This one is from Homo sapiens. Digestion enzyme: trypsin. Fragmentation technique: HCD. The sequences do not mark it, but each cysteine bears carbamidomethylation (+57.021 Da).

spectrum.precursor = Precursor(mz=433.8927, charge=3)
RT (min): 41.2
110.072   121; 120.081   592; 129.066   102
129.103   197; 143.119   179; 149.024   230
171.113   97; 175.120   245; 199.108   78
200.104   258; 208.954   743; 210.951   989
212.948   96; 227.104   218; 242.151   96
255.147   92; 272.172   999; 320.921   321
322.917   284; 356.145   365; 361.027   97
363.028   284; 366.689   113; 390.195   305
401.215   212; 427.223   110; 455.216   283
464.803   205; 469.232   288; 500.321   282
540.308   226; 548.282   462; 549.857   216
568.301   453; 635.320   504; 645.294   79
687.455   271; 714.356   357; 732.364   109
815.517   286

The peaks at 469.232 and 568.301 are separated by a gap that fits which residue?
Subtraction gives 99.069, which matches the residue mass of valine (V) (99.068).

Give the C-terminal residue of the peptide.
Arginine (R).

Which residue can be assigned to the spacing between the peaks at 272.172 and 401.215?
Delta = 129.043; match: glutamine (Q) with deamidation (residue mass 129.043).

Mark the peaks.
175.120 y1 +R, 272.172 y2 +P, 401.215 y3 +Q[+0.9840], 548.282 y4 +F, 635.320 y5 +S, 732.364 y6 +P, 366.689 y6^2, 469.232 b4, 568.301 b5 +V, 255.147 y2-17, 714.356 y6-18, 540.308 a5, 356.145 PEE internal, 455.216 PEEV internal, 120.081 imm. F

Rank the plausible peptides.
LPEEVPSFQ[+0.9840]PR (99%)

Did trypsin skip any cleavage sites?
There are none.

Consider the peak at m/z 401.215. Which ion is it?
m/z 401.215 corresponds to y3, i.e. the last 3 residues (QPR), charge 1+.

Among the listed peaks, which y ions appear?
y1, y2, y3, y4, y5 and y6.